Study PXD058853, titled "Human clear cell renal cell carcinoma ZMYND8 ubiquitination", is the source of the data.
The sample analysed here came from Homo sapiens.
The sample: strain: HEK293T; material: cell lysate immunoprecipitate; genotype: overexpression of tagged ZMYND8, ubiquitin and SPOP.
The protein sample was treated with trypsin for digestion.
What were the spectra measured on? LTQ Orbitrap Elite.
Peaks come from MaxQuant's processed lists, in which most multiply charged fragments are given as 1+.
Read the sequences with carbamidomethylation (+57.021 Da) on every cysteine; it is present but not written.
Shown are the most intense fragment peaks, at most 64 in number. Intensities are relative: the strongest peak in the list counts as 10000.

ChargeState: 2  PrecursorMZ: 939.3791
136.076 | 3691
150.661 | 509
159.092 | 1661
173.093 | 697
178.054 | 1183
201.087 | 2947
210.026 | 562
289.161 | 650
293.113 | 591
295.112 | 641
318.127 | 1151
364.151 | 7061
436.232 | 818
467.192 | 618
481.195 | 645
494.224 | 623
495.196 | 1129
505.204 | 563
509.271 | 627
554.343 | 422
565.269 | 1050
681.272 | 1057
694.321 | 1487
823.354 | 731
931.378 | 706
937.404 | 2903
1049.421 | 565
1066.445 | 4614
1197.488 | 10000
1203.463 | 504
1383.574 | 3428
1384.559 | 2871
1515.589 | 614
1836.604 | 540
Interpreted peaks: 289.161: y2, 436.232: y3, 565.269: y4, 694.321: y5, 823.354: y6, 937.404: y7, 1066.445: y8, 1197.488: y9, 1383.574: y10, 201.087: b2, 364.151: b3, 495.196: b4, 681.272: b5, 1049.421: y8-NH3, 173.093: a2, 293.113: int EY, 295.112: int YM, 318.127: int MW, 481.195: int YMW, 136.076: imm. Y, 159.092: imm. W
Ranking:
1) AEYMWMENEEEFNR [99%]
Mass error: +2.1 ppm
Intensity explained: 82%
Bond coverage: 11 of 13
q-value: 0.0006
From protein: Polyadenylate-binding protein-interacting protein 2 (PAIP2, Q9BPZ3)
Protein positions: 32-45
Organism: Homo sapiens
Precursor neutral mass: 1876.744 Da
Cleavage: one end was not made by the enzyme
Residues whose order the peaks leave open: A1-E2, N13-R14